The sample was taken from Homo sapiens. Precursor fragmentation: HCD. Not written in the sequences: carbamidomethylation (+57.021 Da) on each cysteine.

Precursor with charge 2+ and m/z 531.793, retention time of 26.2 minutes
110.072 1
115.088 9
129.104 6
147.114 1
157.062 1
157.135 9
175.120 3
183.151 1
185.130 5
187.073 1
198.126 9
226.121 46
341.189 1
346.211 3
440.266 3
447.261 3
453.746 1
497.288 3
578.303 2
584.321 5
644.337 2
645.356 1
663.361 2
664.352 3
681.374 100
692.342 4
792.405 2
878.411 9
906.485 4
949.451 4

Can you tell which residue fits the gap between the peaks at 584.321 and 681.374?
Gap of 97.053 observed, consistent with residue mass 97.053 for proline (P).

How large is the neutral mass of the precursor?
The value is 1061.571 Da, the product of (m/z − 1.00728) and 2.

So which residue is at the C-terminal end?
The residue is arginine (R).

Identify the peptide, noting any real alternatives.
GVPQPSGPPAR
Est. probability: 0.99

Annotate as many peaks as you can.
ion	m/z
y1	175.120
y4	440.266
y5	497.288
y6	584.321
y7	681.374
y7^2	341.189
y9	906.485
y9^2	453.746
y7-H2O	663.361
y7-NH3	664.352
y8-NH3	792.405
a2	129.104
int. PQ-CO	198.126
int. PQ	226.121

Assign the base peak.
Identity of m/z 681.374: y7 - the last 7 residues (PSGPPAR), charge 1+.